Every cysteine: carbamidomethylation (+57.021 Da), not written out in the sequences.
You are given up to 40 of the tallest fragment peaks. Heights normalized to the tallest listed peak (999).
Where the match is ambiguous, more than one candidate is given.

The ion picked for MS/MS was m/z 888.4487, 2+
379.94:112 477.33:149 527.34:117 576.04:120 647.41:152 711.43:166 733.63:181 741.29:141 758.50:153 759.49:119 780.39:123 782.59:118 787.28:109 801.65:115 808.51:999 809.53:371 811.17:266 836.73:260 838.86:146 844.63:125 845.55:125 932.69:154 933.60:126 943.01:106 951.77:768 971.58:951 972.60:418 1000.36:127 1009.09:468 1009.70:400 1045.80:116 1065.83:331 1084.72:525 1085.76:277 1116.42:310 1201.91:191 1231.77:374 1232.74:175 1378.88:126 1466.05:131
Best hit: YFSFFIYPHLQGEK
Est. probability: 0.90
Competing matches: nothing close
Modifications: none | Formula: C89H118N18O21 | Calculated monoisotopic mass: 1774.8719 Da | Precursor mass error: +6.2 ppm | Intensity explained: 48%
Peak identities: {"477.33": "y8-H2O++", "527.34": "b4-H2O", "711.43": "y6", "733.63": "y12++", "808.51": "y7", "809.53": "y7 iso1", "971.58": "y8", "972.60": "y8 iso1", "1084.72": "y9", "1085.76": "y9 iso1", "1231.77": "y10", "1232.74": "y10 iso1", "1378.88": "y11", "1466.05": "y12"}

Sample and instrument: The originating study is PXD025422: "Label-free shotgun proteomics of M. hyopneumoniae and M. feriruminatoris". Organisms in this study: Mesomycoplasma hyopneumoniae 232 and Mycoplasma feriruminatoris. Whole-proteome label-free shotgun comparison of a slow-growing mycoplasma (M. hyopneumoniae) and a fast-growing one (M. feriruminatoris) to study proteome features linked to growth rate. Cells of each species were grown in their own medium, lysed with urea or SDS buffer, with two biological replicates per condition and species. Conditions of this sample: strain: 232; material: cells; medium: Hayflick medium without glucose with 0.5% sodium pyruvate; time: 48 h growth. The proteins underwent trypsin digestion. Spectra from LTQ Orbitrap Velos, fragmentation method CID. Expect fragment mass errors of up to 0.5 m/z.